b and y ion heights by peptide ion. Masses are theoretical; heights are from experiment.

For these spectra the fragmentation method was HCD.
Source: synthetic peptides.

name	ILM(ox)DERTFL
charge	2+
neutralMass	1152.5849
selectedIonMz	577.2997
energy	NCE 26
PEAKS
132.1019  4 y1
227.1754  29 b2
279.1703  5 y2
374.2108  8 b3
438.2182  6 b7^2
464.2157  16 y7^2
489.2378  3 b4
511.7524  10 b8^2
520.7577  41 y8^2
536.3191  5 y4
665.3617  12 y5
774.3815  3 b6
780.3887  38 y6
875.4291  9 b7
927.4241  100 y7
1022.4976  7 b8
1040.5081  25 y8

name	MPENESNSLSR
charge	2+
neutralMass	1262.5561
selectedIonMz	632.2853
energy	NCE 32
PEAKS
175.1190  4 y1
229.1005  7 b2
262.1510  6 y2
358.1431  12 b3
375.2350  3 y3
462.2671  7 y4
472.1860  3 b4
566.7651  100 y10^2
576.3100  8 y5
601.2286  3 b5
663.3420  28 y6
792.3846  15 y7
906.4276  38 y8
1035.4701  31 y9
1132.5229  19 y10

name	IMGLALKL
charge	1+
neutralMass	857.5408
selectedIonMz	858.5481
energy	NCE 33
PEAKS
245.1318  14 b2
260.1969  49 y2
302.1533  65 b3
373.2809  28 y3
415.2374  22 b4
444.3181  28 y4
486.2745  100 b5
599.3585  28 b6
614.4236  17 y6
727.4535  13 b7
745.4641  21 y7

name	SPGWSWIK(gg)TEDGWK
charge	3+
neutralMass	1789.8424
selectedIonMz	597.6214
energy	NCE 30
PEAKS
147.1128  29 y1
185.0921  25 b2
242.1135  12 b3
333.1921  6 y2
390.2136  27 y3
428.1928  19 b4
489.2380  42 y7^2
505.2405  21 y4
515.2249  10 b5
545.7800  18 y8^2
579.2905  10 b9^2
634.2831  33 y5
638.8196  6 y9^2
682.3357  9 y10^2
701.3042  23 b6
735.3308  100 y6
775.3754  9 y11^2
803.8860  12 y12^2
814.3882  19 b7
852.4125  5 y13^2
977.4687  54 y7
1090.5527  11 y8
1363.6641  4 y10

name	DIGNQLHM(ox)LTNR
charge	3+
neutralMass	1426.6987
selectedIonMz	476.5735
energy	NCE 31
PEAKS
175.1190  10 y1
229.1183  21 b2
286.1397  1 b3
289.1619  8 y2
390.2096  14 y3
394.1976  22 y6^2
450.7396  9 y7^2
503.2936  20 y4
514.7689  5 y8^2
571.7904  10 y9^2
600.3011  100 y10^2
650.3290  25 y5
787.3879  34 y6
900.4720  12 y7

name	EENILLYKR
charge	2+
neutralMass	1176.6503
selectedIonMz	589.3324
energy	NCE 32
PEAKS
175.1190  18 y1
259.0925  15 b2
303.2139  9 y2
346.7263  4 y5^2
373.1354  26 b3
403.2683  3 y6^2
460.2898  10 y7^2
466.2773  34 y3
486.2195  8 b4
524.8111  5 y8^2
579.3613  62 y4
599.3035  3 b5
692.4454  100 y5
805.5294  17 y6
919.5724  28 y7
1048.6150  1 y8

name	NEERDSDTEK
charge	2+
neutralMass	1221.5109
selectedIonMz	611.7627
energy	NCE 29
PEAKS
147.1128  75 y1
244.0928  10 b2
276.1554  19 y2
373.1354  5 b3
377.2031  63 y3
425.6987  4 y7^2
474.1887  10 b8^2
490.2200  44 y8^2
554.7413  6 y9^2
579.2620  23 y5
644.2634  27 b5
694.2890  4 y6
846.3224  100 b7
850.3901  4 y7
947.3701  27 b8
979.4327  5 y8
1076.4127  80 b9

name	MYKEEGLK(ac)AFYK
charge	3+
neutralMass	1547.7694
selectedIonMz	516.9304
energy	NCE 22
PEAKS
147.1128  3 y1
295.1111  4 b2
310.1761  3 y2
349.6972  8 y5^2
406.2393  5 y6^2
426.2020  6 b7^2
434.7500  3 y7^2
457.2445  4 y3
511.2548  22 b8^2
528.2817  22 y4
546.7733  4 b9^2
627.8401  39 y10^2
681.2913  2 b5
698.3872  21 y5
701.8392  1 b11^2
709.3718  100 y11^2
738.3127  6 b6
851.3968  4 b7
1126.5779  3 y9

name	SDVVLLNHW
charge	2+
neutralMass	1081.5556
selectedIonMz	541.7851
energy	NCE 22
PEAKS
203.0663  19 b2
205.0972  5 y1
302.1347  71 b3
342.1561  7 y2
391.2214  2 y6^2
401.2031  41 b4
440.7556  13 y7^2
456.1990  23 y3
514.2871  24 b5
569.2831  54 y4
627.3712  7 b6
682.3671  100 y5
781.4355  74 y6
878.4730  5 b8
880.5040  21 y7
995.5309  1 y8

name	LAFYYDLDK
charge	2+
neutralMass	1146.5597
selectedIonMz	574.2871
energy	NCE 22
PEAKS
147.1128  2 y1
185.1284  64 b2
262.1397  2 y2
332.1969  16 b3
375.2238  3 y3
482.2266  51 y7^2
490.2508  6 y4
495.2602  3 b4
517.7451  2 y8^2
653.3141  32 y5
816.3774  41 y6
963.4458  100 y7
1034.4829  24 y8